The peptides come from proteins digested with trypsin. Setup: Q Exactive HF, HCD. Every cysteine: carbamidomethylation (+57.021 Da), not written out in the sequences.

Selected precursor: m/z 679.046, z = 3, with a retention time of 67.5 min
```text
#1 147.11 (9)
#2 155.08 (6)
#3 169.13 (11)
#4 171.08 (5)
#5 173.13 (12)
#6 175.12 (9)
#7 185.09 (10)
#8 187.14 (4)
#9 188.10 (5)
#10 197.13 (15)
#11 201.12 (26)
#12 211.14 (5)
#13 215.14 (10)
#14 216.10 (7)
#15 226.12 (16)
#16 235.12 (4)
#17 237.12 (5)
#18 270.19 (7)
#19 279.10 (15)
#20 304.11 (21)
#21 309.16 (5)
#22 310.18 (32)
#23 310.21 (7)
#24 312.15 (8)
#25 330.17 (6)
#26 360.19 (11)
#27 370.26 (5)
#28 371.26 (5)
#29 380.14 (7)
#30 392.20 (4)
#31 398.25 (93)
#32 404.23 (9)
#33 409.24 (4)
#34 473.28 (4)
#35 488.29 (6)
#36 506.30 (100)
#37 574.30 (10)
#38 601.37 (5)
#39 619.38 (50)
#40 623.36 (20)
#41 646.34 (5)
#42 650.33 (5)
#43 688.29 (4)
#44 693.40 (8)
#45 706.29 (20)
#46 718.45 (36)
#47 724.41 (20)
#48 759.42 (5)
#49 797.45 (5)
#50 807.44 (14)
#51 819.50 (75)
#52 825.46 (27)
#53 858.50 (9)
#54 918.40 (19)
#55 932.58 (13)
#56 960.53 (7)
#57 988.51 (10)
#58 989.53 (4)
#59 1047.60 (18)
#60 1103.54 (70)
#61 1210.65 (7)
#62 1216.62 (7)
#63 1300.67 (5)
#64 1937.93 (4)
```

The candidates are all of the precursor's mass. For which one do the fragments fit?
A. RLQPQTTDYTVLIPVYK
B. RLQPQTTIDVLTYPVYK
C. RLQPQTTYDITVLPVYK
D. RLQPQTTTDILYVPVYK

C, i.e. RLQPQTTYDITVLPVYK. b and y ions matched in the spectrum: 13 for A, 10 for B, 16 for C and 10 for D.

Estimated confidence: 0.99
Ions assigned:
y1 147.11
int PV-CO 169.13
int TV-CO 173.13
int IT-CO 187.14
int PV 197.13
int TV 201.12
int LP 211.14
int IT 215.14
int QP 226.12
b2 270.19
int YD 279.10
y2 310.18
int VLP 310.21
int DIT-H2O 312.15
int DIT 330.17
int PVY 360.19
a3 370.26
int TYD 380.14
b3 398.25
b7-H2O 2+ 404.23
y3 409.24
y4-H2O 488.29
y4 506.30
y5 619.38
b5 623.36
b11-H2O 2+ 650.33
y6 718.45
b6 724.41
b7-H2O 807.44
y7 819.50
b7 825.46
y8 932.58
y9 1047.60
b9 1103.54
b10 1216.62